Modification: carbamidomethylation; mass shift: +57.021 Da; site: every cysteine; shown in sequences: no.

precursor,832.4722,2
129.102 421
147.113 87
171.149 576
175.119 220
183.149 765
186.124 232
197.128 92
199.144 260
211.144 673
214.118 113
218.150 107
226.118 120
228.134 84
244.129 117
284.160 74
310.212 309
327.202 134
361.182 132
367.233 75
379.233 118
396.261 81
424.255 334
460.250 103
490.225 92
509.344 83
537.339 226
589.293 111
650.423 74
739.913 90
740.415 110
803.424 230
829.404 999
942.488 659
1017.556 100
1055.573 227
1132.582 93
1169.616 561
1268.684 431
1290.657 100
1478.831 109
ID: GKPIVNILPLEEGER - confident
Modifications: none; Chemical formula: C74H126N20O23; Mass error: -0.4 ppm; Explained intensity: 71%; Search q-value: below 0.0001; Observed mass: 1662.930 Da; Order taken from the database: G1-K2, P3-I4, P9-E11, G13-E14
Fragment annotation:
175.119,y(1)+
183.149,internal-PI-CO
186.124,b(2)+
211.144,internal-PI
214.118,internal-VN
228.134,internal-NI
310.212,internal-PIV
327.202,internal-IVN
361.182,y(3)+
379.233,b(4)-NH3+
396.261,b(4)+
424.255,internal-PIVN
490.225,y(4)+
537.339,internal-PIVNI
650.423,internal-PIVNIL
739.913,y(13)++
740.415,y(13)++ 13C
829.404,y(7)+
942.488,y(8)+
1055.573,y(9)+
1169.616,y(10)+
1268.684,y(11)+
1478.831,y(13)+

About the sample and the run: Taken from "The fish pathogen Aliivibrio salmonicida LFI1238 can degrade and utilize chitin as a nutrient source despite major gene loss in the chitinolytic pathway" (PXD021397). The sample material stems from Aliivibrio salmonicida LFI1238. Sample details: strain: LFI1238; medium: minimal medium with 1% beta-chitin as sole carbon source; time: mid-exponential phase. The digesting enzyme was trypsin. Instrument: Q Exactive; fragmentation: HCD.